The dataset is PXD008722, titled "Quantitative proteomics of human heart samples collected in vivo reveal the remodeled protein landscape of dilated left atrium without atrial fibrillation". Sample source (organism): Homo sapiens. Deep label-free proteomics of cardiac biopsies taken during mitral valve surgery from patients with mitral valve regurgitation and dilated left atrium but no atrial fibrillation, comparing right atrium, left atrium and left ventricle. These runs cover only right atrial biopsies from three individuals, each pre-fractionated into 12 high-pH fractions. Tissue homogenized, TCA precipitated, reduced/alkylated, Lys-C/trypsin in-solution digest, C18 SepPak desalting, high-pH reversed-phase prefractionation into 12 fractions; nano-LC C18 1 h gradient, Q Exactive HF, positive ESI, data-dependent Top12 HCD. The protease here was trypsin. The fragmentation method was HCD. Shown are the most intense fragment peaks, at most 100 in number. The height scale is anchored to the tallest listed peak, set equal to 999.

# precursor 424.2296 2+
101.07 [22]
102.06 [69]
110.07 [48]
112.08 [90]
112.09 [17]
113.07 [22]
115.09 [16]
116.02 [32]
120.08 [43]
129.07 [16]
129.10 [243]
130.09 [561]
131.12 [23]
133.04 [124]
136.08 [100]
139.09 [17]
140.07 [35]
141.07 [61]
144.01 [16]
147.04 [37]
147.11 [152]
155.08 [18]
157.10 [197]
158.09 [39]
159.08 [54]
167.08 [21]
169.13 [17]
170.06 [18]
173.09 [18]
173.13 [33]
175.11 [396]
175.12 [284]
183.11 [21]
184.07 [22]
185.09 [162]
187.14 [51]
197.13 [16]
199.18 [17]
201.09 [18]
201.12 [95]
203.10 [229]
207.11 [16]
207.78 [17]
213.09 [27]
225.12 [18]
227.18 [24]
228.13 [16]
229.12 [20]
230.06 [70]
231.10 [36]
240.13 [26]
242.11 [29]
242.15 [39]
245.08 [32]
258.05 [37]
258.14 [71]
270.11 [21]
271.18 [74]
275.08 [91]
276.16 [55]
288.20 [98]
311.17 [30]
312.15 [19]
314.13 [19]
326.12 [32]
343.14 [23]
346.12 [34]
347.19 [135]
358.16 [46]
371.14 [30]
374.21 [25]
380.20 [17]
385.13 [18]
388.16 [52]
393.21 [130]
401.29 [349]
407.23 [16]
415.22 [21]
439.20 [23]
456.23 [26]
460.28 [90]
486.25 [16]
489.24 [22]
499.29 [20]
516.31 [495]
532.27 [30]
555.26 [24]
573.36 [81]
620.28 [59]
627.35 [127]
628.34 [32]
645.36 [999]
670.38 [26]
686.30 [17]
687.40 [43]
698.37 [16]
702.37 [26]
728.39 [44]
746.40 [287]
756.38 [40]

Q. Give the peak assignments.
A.
102.06 Imm-E
112.09 Imm-R-NH3
158.09 y1-NH3
175.11 a2
175.12 y1
185.09 b2-H2O
199.18 int(II-CO)
201.12 int(DI-CO)
203.10 b2
213.09 int(TE-H2O)
227.18 int(II)
229.12 int(DI)
231.10 int(TE)
245.08 int(ED)
271.18 y2-NH3
288.20 y2
314.13 b3-H2O
346.12 int(TED)
358.16 int(EDI)
401.29 y3
499.29 y4-NH3
516.31 y4
627.35 y5-H2O
645.36 y5
728.39 y6-H2O
746.40 y6

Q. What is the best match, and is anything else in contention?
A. TTEDIIR
Chance of being right: 99%
Alternatives: none in contention

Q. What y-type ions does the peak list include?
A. y1, y2, y3, y4, y5 and y6.

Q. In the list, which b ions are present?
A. b2.

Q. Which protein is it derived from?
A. Palmdelphin (PALMD, Q9NP74), residues 116 to 122.